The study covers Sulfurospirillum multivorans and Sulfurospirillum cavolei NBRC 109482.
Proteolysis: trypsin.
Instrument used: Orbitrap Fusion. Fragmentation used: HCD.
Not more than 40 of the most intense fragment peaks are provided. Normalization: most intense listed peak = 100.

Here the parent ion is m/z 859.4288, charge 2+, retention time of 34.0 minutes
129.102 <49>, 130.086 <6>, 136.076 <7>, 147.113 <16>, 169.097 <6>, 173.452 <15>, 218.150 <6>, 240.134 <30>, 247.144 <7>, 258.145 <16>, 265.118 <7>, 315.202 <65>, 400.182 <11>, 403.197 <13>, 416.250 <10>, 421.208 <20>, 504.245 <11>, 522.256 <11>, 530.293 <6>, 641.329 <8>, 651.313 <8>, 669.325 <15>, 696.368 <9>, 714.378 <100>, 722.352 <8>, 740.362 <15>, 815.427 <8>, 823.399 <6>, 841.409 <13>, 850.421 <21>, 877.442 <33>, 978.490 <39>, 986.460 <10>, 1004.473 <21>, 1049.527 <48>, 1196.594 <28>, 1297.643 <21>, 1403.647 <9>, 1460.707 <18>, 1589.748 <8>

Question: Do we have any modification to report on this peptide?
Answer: No modifications to list.

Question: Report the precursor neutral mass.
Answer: 1716.843 Da, which is the difference m/z − 1.00728 multiplied by 2.

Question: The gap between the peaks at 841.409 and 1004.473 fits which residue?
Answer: The gap is 163.064, which matches tyrosine (Y), residue mass 163.063.

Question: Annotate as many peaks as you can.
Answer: [(147.11, "y(1)"), (218.15, "y(2)"), (315.20, "y(3)"), (416.25, "y(4)"), (530.29, "y(5)"), (714.38, "y(7)"), (877.44, "y(8)"), (978.49, "y(9)"), (1049.53, "y(10)"), (1196.59, "y(11)"), (1297.64, "y(12)"), (1460.71, "y(13)"), (1589.75, "y(14)"), (258.15, "b(2)"), (421.21, "b(3)"), (522.26, "b(4)"), (669.33, "b(5)"), (740.36, "b(6)"), (841.41, "b(7)"), (1004.47, "b(8)"), (1403.65, "b(12)"), (129.10, "y(1)-18"), (130.09, "y(1)-17"), (696.37, "y(7)-18"), (240.13, "b(2)-18"), (403.20, "b(3)-18"), (504.25, "b(4)-18"), (651.31, "b(5)-18"), (722.35, "b(6)-18"), (823.40, "b(7)-18"), (986.46, "b(8)-18"), (641.33, "a(5)"), (850.42, "precursor-18^2+"), (169.10, "int PA"), (265.12, "int YT"), (400.18, "int PSNT"), (136.08, "imm. Y")]

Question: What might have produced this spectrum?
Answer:
  KEYTFATYPSNTPAK | 0.99

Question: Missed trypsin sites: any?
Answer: Yes: after K1 (1 in all).